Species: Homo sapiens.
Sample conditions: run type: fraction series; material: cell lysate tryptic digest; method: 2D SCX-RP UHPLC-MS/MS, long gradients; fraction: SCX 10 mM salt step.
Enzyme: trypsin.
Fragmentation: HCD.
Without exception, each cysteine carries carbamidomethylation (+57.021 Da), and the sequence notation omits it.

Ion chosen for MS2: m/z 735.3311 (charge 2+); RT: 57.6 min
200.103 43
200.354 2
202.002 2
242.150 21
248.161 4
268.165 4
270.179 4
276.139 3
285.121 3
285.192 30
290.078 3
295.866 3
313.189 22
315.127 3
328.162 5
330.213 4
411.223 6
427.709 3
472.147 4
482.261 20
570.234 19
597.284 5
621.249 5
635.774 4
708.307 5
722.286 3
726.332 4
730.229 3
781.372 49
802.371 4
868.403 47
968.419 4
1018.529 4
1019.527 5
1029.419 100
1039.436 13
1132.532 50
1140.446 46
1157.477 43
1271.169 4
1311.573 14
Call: AGALQ[+0.9840]CSPSDAYTK, probability 99%
Mods: deamidation on Q5
Chemical formula: C61H96N16O24S
Calculated monoisotopic mass: 1468.6504 Da
Bonds covered: 8 of 13
Labelled peaks: y2 = 248.161; y3 = 411.223; y4 = 482.261; y5 = 597.284; y7 = 781.372; y8 = 868.403; y10 = 1157.477; b3 = 200.103; b4 = 313.189; y10-NH3 = 1140.446; y10-H2O 2+ = 570.234; a4 = 285.192; p-H2O 2+ = 726.332; internal GAL = 242.150; internal Q[+0.9840]C = 290.078